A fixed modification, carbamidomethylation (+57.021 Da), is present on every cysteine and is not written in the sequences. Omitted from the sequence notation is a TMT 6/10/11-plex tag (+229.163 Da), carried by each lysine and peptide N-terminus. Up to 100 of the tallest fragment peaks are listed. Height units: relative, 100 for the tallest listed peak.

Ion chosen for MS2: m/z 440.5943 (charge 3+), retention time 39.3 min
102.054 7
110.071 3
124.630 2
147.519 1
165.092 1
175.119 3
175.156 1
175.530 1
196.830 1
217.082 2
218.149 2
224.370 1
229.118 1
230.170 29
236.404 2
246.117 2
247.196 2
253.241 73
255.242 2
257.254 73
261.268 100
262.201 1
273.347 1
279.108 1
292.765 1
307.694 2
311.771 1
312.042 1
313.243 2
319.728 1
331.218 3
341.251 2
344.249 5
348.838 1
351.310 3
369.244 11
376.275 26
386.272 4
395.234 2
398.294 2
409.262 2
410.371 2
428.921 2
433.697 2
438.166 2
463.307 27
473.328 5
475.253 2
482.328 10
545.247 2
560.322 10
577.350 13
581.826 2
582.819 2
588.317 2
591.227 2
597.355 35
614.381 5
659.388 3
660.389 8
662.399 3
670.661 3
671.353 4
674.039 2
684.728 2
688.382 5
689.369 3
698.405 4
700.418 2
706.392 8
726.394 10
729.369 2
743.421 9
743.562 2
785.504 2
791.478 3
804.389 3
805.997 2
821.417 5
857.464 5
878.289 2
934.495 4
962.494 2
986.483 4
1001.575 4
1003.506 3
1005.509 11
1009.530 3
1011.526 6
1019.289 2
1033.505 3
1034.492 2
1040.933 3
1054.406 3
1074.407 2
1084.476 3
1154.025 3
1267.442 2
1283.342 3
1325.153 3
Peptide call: RLDENSK (0.98)
Modifications: only the fixed ones; Calculated mass: 1318.7611 Da; Bond coverage: 6 of 6; Observed mass: 1318.761 Da
Matched peaks: 376.275 y1, 463.307 y2, 577.350 y3, 706.392 y4, 821.417 y5, 934.495 y6, 386.272 b1, 614.381 b3, 307.694 b3++, 743.421 b4, 857.464 b5, 560.322 y3-NH3, 688.382 y4-H2O, 689.369 y4-NH3, 804.389 y5-NH3, 482.328 b2-NH3, 597.355 b3-NH3, 726.394 b4-NH3, 660.389 precursor++, 102.054 E immonium, 230.170 tag ion

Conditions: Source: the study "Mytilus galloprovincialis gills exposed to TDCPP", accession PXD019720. The sample material stems from Mytilus galloprovincialis. Experimental condition: run type: fraction series; material: gills; mixed conditions: control, solvent control (acetone) and TDCPP 10 µg/L at 7 and 28 days; extract: high pH reversed-phase peptide fraction; fraction: fraction 4. Digestion protease: trypsin. Which instrument? LTQ Orbitrap Elite.